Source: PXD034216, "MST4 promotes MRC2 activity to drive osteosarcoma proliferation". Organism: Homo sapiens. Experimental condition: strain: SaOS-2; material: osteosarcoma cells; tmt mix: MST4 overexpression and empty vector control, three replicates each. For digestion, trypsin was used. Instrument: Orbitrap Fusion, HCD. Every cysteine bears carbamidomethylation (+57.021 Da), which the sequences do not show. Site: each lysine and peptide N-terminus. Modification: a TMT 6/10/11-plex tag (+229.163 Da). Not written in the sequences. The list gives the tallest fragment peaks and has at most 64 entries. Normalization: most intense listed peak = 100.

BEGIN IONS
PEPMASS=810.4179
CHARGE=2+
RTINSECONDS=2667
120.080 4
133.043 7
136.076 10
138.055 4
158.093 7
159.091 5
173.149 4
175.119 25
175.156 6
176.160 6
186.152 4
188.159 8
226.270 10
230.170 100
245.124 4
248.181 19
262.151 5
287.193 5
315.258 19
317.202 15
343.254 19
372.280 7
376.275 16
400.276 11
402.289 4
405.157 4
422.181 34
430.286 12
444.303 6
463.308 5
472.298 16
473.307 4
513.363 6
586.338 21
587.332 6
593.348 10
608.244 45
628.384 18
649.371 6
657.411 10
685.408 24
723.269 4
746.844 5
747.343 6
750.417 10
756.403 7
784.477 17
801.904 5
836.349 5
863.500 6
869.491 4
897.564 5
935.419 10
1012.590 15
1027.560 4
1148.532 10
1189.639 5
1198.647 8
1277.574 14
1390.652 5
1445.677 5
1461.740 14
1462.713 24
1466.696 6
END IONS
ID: IENVVLDAN[+0.9840]CSR
Assignment confidence: 98%
Mods: deamidation on N9 | Chemical formula: C64[13C]4H115N18[15N]O24S | Calculated monoisotopic mass: 1618.8188 Da | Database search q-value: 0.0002 | Taxon: Homo sapiens | Neutral mass: 1618.821 Da | Residues the ladder does not order: A8-N9
Peak annotations:
y1	175.119
y2	262.151
y3	422.181
y5	608.244
y6	723.269
y7	836.349
y8	935.419
y10	1148.532
y11	1277.574
b1	343.254
b2	472.298
b3	586.338
b4	685.408
b5	784.477
b6	897.564
b7	1012.590
b9	1198.647
y1-NH3	158.093
y2-NH3	245.124
y3-NH3	405.157
a1	315.258
a2	444.303
a4	657.411
precursor-NH3^2	801.904
C(cam) immonium	133.043
intact tag	230.170